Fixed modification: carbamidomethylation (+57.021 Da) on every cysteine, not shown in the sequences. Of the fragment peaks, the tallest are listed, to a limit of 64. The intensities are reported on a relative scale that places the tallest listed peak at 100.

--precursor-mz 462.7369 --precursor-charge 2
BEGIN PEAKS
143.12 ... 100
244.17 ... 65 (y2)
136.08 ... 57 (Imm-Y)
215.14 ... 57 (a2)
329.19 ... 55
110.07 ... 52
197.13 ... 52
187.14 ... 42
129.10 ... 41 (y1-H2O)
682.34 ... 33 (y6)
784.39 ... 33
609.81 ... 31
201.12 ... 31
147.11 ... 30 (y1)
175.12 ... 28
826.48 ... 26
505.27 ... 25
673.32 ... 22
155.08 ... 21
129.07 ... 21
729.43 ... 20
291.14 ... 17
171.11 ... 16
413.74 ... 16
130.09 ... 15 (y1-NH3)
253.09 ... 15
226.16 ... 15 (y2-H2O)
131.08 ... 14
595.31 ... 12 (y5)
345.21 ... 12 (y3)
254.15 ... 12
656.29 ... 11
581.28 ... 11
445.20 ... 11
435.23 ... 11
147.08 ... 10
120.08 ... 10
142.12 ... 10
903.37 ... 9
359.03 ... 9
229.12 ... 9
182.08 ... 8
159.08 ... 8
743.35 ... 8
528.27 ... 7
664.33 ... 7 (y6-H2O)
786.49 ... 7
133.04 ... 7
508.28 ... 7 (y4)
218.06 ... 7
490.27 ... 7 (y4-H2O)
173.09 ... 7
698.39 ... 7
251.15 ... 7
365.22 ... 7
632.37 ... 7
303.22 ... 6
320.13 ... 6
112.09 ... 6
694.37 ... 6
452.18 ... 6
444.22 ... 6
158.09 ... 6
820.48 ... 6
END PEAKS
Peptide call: EISSYTPK
How sure: very strong
Competing matches: -
Precursor mass error: -0.8 ppm
Backbone bonds with an ion: 6 of 7
Source protein: Probable helicase senataxin (SETX, Q7Z333)
Residues: 717-724
Precursor neutral mass: 923.459 Da
Residues whose order the peaks leave open: E1-I2

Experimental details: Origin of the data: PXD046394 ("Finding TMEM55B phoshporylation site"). This one is from Homo sapiens. GFP-Trap immunoprecipitation from U2OS lysates, SDS-PAGE, and excision of gel bands. Proteins were reduced with TCEP, alkylated with chloroacetamide and digested with chymotrypsin. Analysed by nanoLC on an Orbitrap Fusion Lumos; phosphosites scored with Mascot/ptmRS. Precursors were fragmented using HCD; instrument: Orbitrap Fusion Lumos.